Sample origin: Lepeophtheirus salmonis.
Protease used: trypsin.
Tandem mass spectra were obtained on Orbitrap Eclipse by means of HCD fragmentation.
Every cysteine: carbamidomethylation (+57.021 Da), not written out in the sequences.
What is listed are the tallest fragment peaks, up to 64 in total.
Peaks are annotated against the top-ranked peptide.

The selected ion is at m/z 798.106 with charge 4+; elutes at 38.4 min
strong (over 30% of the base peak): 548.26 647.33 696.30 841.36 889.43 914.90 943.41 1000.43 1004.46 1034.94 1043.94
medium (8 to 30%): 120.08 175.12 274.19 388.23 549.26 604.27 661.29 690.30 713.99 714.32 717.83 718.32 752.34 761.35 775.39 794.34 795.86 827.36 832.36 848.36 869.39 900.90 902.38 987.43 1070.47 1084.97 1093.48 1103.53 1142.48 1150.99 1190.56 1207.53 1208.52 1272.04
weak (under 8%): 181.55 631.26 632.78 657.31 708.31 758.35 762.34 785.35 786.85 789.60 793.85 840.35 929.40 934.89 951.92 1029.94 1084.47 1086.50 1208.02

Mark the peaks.
ion	m/z
y1 +R	175.12
y2 +V	274.19
y3 +N	388.23
y4 +C	548.26
y5 +V	647.33
y6 +Q	775.39
y7 +N	889.43
y8 +D	1004.46
y9 +V	1103.53
y10 +S	1190.56
b5	631.26
b8 +SPS	902.38
b10 +PA	1070.47
b11 +H	1207.53
b11^2+	604.27
b12^2+ +G	632.78
b13^2+ +G	661.29
b14^2+ +L	717.83
b15^2+ +S	761.35
b16^2+ +C	841.36
b17^2+ +F	914.90
b18^2+ +G	943.41
b19^2+ +N	1000.43
b20^2+ +S	1043.94
b20^3+	696.30
b21^2+ +V	1093.48
b22^2+ +D	1150.99
b23^2+ +N	1208.02
b24^2+ +Q	1272.04
b24^3+	848.36
y6-17	758.35
y8-17	987.43
y9-17	1086.50
b15-18^2+	752.34
b16-18^2+	832.36
b18-17^2+	934.89
b20-18^2+	1034.94
b21-18^2+	1084.47
b21-17^2+	1084.97
b22-17^2+	1142.48
precursor-17^4+	793.85
immonium F	120.08
b23^2+ isotope	1208.52

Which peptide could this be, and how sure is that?
1. ARECNSPSPAHGGLSCFGNSVDNQVCNVR: 0.99

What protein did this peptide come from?
Female cement gland secreted 1 (LSAA_1793, A0A649ZUQ4), residues 397 to 425; number of other genes with the same peptide: 2.

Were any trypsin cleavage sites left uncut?
1, C-terminal to R2.

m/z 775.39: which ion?
The signal at m/z 775.39 is annotated y6: the last 6 residues (QVCNVR), charge 1+.